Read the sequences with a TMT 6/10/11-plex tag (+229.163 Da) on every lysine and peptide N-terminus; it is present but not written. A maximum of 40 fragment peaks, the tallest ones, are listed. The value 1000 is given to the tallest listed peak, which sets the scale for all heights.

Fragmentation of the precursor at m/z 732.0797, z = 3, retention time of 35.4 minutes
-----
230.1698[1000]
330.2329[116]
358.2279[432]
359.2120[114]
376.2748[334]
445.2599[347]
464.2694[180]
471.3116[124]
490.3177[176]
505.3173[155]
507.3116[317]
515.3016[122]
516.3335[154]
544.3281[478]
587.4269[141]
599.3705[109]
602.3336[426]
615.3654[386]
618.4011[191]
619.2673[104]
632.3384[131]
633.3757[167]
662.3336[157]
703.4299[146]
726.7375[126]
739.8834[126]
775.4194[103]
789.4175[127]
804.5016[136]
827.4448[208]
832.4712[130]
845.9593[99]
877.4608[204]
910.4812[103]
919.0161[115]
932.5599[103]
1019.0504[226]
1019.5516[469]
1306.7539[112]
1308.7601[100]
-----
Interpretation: EGVVRPEHEQSVLEK
Match confidence: probable
Modifications: only the fixed ones | Formula: C90[13C]8H162N24[15N]2O30 | Matched intensity: 25% | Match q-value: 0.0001 | Protein match: Probable cytochrome P450 12a5, mitochondrial (Cyp12a5, Q9VE01) | Position in protein: 300-314 | Precursor neutral mass: 2193.217 Da | Residues whose order the peaks leave open: G2-V3, V4-E9, S11-V12
Ions assigned: 230.1698 (whole tag), 359.2120 (b1), 376.2748 (y1), 505.3173 (y2), 515.3016 (b3), 618.4011 (y3), 804.5016 (y5), 932.5599 (y6)

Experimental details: The specimen is from Drosophila melanogaster. Sample conditions: run type: fraction series; strain: w1118; material: thorax (skeletal muscle), male; mixed conditions: age 1 week and 8 weeks; fraction: 6. Proteolysis: trypsin. Acquisition details: instrument Orbitrap Fusion, fragmentation HCD.